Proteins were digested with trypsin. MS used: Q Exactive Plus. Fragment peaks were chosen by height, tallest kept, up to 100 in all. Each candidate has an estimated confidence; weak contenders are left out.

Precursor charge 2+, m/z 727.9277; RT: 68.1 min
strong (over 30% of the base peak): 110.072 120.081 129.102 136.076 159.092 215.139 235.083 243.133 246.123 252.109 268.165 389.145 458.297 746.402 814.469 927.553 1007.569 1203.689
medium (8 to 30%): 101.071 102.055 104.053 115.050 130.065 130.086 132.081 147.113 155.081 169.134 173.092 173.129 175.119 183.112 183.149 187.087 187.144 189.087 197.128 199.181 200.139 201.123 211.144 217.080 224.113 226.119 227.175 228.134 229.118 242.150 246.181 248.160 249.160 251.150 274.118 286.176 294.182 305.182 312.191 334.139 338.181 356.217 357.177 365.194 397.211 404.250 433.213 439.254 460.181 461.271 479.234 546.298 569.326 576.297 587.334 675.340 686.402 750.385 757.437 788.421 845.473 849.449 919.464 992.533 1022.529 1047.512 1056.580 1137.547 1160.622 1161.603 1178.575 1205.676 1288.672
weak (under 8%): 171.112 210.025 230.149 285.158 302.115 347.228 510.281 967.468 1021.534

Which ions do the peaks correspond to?
| m/z | ion |
|---|---|
| 458.297 | y4 |
| 268.165 | b3-H2O |
| 814.469 | y8 |
| 129.102 | y1-H2O |
| 927.553 | y9 |
| 147.113 | y1 |
| 248.160 | y2 |
| 357.177 | int. GAVE |
| 228.134 | int. GAV |
| 130.086 | y1-NH3 |
| 1056.580 | y10 |
| 686.402 | y6 |
| 155.081 | b2-H2O |
| 102.055 | E immonium |
| 356.217 | int. LLE |
| 757.437 | y7 |
| 587.334 | y5 |
| 569.326 | y5-H2O |
| 312.191 | int. PLT |
| 173.092 | b2 |
| 286.176 | b3 |
| 294.182 | int. PLT-H2O |
| 397.211 | int. AVEP |
| 242.150 | int. LGA |
| 439.254 | int. VEPL |
| 230.149 | y2-H2O |

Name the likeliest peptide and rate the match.
ATLLELGAVEPLTK (0.99)
Probably co-isolated: SWDAFVGLDNTVK (2+), giving y2 246.181, b2 274.118, y3 347.228, b3 389.145, b4 460.181, y4 461.271, y5 576.297, y7 746.402, y8 845.473